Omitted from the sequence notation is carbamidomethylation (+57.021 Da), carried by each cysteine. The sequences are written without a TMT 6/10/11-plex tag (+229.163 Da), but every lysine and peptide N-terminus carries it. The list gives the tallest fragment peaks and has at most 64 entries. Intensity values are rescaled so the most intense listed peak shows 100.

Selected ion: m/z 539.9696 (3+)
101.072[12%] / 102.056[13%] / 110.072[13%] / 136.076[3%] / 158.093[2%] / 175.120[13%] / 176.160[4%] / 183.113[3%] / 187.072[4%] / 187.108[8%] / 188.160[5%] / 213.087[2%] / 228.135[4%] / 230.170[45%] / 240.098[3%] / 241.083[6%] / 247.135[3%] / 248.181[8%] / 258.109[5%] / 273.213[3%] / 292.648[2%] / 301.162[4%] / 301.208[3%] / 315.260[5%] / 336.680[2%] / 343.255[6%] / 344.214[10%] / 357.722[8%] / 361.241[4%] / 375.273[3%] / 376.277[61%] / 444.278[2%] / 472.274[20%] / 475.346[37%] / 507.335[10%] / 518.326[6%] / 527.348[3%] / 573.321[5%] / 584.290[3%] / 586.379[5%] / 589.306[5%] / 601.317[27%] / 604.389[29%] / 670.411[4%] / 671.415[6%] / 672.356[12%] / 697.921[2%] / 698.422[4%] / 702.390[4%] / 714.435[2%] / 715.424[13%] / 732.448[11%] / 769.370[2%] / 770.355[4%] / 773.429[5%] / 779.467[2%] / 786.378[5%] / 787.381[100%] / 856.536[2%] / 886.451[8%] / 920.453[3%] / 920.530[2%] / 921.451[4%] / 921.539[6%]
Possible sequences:
#1 NQEADVQEVK: high
Formula: C63[13C]8H118N16[15N]2O24; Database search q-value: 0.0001; Order taken from the database: none
Peak labels: immonium Q = 101.072; immonium E = 102.056; int AD = 187.072; int VQ = 228.135; intact tag = 230.170; int QE-H2O = 240.098; int QE = 258.109; b1+ = 344.214; y4-H2O++ = 357.722; y1+ = 376.277; a2+ = 444.278; b2+ = 472.274; y2+ = 475.346; a3+ = 573.321; b3-NH3+ = 584.290; y3-H2O+ = 586.379; b3+ = 601.317; y3+ = 604.389; b4+ = 672.356; y4-H2O+ = 714.435; y4-NH3+ = 715.424; y4+ = 732.448; b5-H2O+ = 769.370; b5-NH3+ = 770.355; b5+ = 787.381; b6+ = 886.451

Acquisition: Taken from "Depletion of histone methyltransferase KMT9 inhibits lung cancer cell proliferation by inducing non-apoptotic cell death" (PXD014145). Sample origin: Homo sapiens. The study asks what the histone methyltransferase KMT9 does in lung cancer cells. A549 lung adenocarcinoma cells were transfected with control siRNA or siRNA against KMT9alpha (4 replicates each), and proteomes were compared by TMT multiplexing alongside RNA-Seq and functional assays. The sample: strain: A549; material: cells; time: 3 days after transfection; medium: DMEM with 10% fetal calf serum; mixed conditions: siControl and siKMT9alpha knock-down, 4 replicates each. Digestion of the proteins employed trypsin. Fragmentation by HCD; spectra measured on Q Exactive.